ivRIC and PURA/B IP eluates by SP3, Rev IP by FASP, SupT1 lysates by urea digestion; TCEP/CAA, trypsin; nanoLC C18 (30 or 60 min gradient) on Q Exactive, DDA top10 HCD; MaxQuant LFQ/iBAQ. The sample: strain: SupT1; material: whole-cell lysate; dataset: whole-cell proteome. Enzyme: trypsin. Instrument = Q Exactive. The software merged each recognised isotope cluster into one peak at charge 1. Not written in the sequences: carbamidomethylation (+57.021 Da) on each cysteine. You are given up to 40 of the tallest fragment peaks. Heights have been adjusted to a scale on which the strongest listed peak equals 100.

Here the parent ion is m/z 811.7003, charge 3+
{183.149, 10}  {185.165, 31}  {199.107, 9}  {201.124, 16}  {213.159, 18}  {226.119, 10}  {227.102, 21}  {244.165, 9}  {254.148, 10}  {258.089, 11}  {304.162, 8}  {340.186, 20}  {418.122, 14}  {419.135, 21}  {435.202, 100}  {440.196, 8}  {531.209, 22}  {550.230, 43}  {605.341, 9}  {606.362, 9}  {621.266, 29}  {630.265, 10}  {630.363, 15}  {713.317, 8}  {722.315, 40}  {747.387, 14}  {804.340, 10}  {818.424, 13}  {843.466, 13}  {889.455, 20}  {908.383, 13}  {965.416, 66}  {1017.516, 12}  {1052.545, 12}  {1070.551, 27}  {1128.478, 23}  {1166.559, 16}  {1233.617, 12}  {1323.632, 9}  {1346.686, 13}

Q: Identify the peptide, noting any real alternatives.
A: LVSSPCCIVTSTYGWTAN(+0.98)MER
Est. probability: 99%

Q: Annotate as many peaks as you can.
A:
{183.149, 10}[n/a]  {185.165, 31}[a2]  {199.107, 9}[n/a]  {201.124, 16}[internal VT]  {213.159, 18}[b2]  {226.119, 10}[n/a]  {227.102, 21}[n/a]  {244.165, 9}[n/a]  {254.148, 10}[n/a]  {258.089, 11}[internal PC]  {304.162, 8}[y2]  {340.186, 20}[n/a]  {418.122, 14}[internal PCC]  {419.135, 21}[n/a]  {435.202, 100}[y3]  {440.196, 8}[n/a]  {531.209, 22}[internal PCCI]  {550.230, 43}[y4]  {605.341, 9}[n/a]  {606.362, 9}[n/a]  {621.266, 29}[y5]  {630.265, 10}[n/a]  {630.363, 15}[n/a]  {713.317, 8}[n/a]  {722.315, 40}[y6]  {747.387, 14}[n/a]  {804.340, 10}[b7]  {818.424, 13}[n/a]  {843.466, 13}[n/a]  {889.455, 20}[n/a]  {908.383, 13}[n/a]  {965.416, 66}[y8]  {1017.516, 12}[n/a]  {1052.545, 12}[n/a]  {1070.551, 27}[n/a]  {1128.478, 23}[y9]  {1166.559, 16}[n/a]  {1233.617, 12}[n/a]  {1323.632, 9}[n/a]  {1346.686, 13}[n/a]

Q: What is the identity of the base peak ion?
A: m/z 435.202 is assigned as y3, that is, the last 3 residues (MER), charge 1+.

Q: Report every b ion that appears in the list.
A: b2 and b7.

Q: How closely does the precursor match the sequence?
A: Expected m/z 811.7010; deviation -0.8 ppm.

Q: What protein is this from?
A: Heat shock protein HSP 90-beta (HSP90AB1, P08238), residues 584 to 604.